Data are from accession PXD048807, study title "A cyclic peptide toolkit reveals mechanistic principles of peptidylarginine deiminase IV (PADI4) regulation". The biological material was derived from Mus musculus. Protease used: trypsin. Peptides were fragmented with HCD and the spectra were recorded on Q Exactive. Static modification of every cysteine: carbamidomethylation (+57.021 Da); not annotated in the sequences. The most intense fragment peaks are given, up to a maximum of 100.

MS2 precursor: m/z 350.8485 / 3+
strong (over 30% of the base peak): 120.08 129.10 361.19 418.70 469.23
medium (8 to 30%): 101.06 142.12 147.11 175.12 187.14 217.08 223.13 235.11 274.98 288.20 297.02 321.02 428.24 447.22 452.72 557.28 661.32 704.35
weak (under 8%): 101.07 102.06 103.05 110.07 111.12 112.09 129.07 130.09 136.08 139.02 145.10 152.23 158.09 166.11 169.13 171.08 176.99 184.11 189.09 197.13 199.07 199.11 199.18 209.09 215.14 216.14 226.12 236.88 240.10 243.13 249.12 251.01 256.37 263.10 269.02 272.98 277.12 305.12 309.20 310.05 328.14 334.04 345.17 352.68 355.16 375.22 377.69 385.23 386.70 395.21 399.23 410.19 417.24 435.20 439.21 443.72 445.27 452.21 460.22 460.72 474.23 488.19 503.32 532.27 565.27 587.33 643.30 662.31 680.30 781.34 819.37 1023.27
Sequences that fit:
1. ITDFENRR	confident, 99%
Formula: C44H71N15O15
Calculated mass: 1049.5254 Da
Precursor mass error: -1.6 ppm
From protein: Ubiquitin carboxyl-terminal hydrolase 7 (Usp7, Q6A4J8)
Stretches of unproven order: F4-E5
Peak assignments: 102.06 immonium E | 112.09 immonium R-NH3 | 120.08 immonium F | 158.09 y1-NH3 | 166.11 y2 2+ | 175.12 y1 | 187.14 a2 | 189.09 int. TD-CO | 197.13 b2-H2O | 199.07 int. TD-H2O | 215.14 b2 | 217.08 int. TD | 223.13 y3 2+ | 235.11 int. DF-CO | 249.12 int. FE-CO | 263.10 int. DF | 277.12 int. FE | 345.17 p-NH3 3+ | 352.68 y5-NH3 2+ | 361.19 y5 2+ | 410.19 y6-NH3 2+ | 418.70 y6 2+ | 428.24 y3-NH3 | 445.27 y3 | 460.22 y7-H2O 2+ | 460.72 y7-NH3 2+ | 469.23 y7 2+ | 557.28 y4-NH3 | 704.35 y5-NH3 | 819.37 y6-NH3